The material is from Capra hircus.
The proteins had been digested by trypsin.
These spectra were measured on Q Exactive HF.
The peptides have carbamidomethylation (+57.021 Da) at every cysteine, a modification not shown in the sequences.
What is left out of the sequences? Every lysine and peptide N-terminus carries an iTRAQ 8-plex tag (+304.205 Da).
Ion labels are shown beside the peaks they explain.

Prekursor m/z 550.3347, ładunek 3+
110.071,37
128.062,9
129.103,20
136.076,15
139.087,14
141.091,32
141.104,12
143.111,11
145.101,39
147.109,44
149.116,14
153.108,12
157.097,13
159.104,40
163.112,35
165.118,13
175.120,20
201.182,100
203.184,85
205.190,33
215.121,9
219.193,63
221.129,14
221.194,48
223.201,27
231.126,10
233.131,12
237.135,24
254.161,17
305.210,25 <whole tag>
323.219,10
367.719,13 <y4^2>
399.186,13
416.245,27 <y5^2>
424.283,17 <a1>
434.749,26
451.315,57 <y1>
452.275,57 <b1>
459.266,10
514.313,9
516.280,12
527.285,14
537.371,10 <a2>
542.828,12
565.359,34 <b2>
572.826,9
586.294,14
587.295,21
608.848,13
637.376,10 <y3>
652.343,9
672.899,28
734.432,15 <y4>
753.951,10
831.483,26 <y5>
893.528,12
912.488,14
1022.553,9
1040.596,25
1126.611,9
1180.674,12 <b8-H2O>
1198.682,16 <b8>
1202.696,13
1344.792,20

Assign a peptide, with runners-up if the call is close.
FLPRPPGEK 99%

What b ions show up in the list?
b1, b2 and b8.

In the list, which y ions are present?
y1, y3, y4 and y5.

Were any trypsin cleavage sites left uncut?
No site was missed.

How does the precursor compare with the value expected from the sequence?
That is an error of -6.0 ppm, since the calculated m/z is 550.3380.